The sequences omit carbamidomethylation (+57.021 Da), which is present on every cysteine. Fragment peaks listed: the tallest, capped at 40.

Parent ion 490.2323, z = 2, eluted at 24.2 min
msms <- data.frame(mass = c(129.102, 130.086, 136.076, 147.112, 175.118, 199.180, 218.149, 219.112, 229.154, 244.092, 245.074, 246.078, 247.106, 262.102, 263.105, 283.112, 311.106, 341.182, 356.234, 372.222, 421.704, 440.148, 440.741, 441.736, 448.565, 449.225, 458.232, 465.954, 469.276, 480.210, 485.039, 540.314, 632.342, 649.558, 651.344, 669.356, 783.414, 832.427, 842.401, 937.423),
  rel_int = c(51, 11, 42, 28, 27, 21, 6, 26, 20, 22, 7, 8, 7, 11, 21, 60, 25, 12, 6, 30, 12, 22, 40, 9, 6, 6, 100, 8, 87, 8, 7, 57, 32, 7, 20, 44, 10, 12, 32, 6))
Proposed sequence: M[Oxidation]YEAPPGAK (prob. 99%)
Chemical formula: C43H66N10O14S | Calculated monoisotopic mass: 978.4481 Da | Precursor mass error: +2.0 ppm | Intensity explained: 61% | From protein: Corepressor interacting with RBPJ 1 (CIR1, Q86X95) | Organism: Homo sapiens | Measured neutral mass: 978.450 Da | Order taken from the database: M1-Y2, P6-G7
Marked peaks: y1-H2O at 129.102, y1-NH3 at 130.086, imm. Y at 136.076, y1 at 147.112, y2 at 218.149, b2-CH4SO at 247.106, a2 at 283.112, b2 at 311.106, y4 at 372.222, b3 at 440.148, p-CH4SO++ at 458.232, y5 at 469.276, y6 at 540.314, y7-H2O at 651.344, y7 at 669.356

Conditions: The specimen is from Homo sapiens. MS2 fragmentation method: HCD.